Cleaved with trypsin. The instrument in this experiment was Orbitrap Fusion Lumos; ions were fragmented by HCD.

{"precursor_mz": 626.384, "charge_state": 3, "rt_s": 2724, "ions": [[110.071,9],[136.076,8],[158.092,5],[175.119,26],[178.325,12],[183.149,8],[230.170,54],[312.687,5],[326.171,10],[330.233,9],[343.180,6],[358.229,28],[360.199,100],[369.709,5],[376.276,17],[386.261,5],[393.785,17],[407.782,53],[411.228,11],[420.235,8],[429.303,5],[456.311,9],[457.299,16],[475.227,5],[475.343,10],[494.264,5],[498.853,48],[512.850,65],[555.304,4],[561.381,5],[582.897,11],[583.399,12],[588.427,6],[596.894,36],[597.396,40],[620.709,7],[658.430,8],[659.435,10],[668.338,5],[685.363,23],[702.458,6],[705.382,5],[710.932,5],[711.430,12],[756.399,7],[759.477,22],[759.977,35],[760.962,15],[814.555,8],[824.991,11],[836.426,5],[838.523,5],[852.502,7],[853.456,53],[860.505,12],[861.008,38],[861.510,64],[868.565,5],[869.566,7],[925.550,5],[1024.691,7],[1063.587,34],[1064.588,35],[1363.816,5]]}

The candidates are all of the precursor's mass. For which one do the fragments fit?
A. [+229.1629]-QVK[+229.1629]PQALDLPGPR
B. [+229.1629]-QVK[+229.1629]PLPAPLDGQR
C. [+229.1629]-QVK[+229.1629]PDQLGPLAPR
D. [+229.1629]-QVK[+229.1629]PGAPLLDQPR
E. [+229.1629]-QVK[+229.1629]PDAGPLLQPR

Option: B; peptide: [+229.1629]-QVK[+229.1629]PLPAPLDGQR. Number of matched b and y ions: 8 for A, 19 for B, 9 for C, 8 for D and 8 for E.

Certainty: very high
Peak assignments: 360.199: y_3, 512.850: b_5++, 230.170: cleaved tag, 407.782: b_3++, 853.456: y_8, 597.396: b_7++ M+1, 596.894: b_7++, 1064.588: y_10 M+1, 759.977: b_10++ M+1, 1063.587: y_10, 358.229: b_1, 175.119: y_1, 685.363: y_6, 759.477: b_10++, 457.299: b_2, 326.171: internal PLD, 456.311: b_4++, 330.233: a_1, 814.555: b_3, 1024.691: b_5, 620.709: p-NH3+++, 756.399: y_7, 343.180: y_6++, 561.381: b_6++, 475.227: y_4, 158.092: y_1-NH3, 668.338: y_6-NH3, 710.932: y_11++, 836.426: y_8-NH3, 429.303: a_2, 494.264: internal PAPLD